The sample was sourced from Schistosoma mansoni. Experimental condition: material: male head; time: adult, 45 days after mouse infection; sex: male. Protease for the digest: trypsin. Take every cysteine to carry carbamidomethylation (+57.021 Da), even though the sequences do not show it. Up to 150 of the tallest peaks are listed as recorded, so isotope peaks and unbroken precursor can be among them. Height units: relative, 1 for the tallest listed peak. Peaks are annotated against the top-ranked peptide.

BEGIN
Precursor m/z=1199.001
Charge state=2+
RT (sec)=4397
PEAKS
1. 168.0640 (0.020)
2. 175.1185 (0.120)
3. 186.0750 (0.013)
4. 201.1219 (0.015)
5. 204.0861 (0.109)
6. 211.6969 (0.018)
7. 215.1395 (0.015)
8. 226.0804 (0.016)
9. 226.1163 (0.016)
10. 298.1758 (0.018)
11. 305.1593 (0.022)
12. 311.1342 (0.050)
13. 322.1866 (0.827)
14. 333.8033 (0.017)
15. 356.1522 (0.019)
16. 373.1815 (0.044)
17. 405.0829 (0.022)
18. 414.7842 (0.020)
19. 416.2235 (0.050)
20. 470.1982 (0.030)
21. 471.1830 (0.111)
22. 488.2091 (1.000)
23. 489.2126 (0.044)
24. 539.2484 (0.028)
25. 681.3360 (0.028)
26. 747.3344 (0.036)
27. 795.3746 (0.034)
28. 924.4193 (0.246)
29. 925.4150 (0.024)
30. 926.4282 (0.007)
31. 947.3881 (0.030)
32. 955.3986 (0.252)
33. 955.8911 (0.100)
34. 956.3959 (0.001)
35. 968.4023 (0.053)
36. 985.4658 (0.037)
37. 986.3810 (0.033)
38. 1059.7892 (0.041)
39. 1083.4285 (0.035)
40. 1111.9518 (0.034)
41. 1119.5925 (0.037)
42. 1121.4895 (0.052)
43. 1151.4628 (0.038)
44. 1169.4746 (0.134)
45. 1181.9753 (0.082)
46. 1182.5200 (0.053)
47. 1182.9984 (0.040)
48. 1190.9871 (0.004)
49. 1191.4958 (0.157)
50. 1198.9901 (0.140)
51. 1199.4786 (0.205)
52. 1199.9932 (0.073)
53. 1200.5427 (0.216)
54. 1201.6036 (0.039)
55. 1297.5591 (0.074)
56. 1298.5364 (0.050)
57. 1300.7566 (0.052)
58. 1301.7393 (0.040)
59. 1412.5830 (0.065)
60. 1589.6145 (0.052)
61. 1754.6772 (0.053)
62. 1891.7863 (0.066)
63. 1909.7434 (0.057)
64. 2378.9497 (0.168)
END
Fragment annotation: 175.1185 -> y(1) +R, 322.1866 -> y(2) +F, 681.3360 -> y(5) +MID, 795.3746 -> y(6) +N, 924.4193 -> y(7) +E, 1297.5591 -> y(10) +EED, 1412.5830 -> y(11) +D, 955.3986 -> y(15)++, 373.1815 -> b(3) +RSE, 488.2091 -> b(4) +D, 1111.9518 -> b(18)++, 305.1593 -> y(2)-NH3, 1151.4628 -> y(9)-NH3, 1891.7863 -> y(15)-H2O, 356.1522 -> b(3)-NH3, 470.1982 -> b(4)-H2O, 471.1830 -> b(4)-NH3, 968.4023 -> b(8)-NH3, 1083.4285 -> b(9)-NH3, 1198.9901 -> p++, 489.2126 -> b(4) isotope, 925.4150 -> y(7) isotope
Likeliest peptide: RSEDPERDDEEDENMIDFR (0.99)
Calculated monoisotopic mass: 2395.9823 Da
Bonds covered: 9 of 18
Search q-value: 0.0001
Neutral mass: 2395.987 Da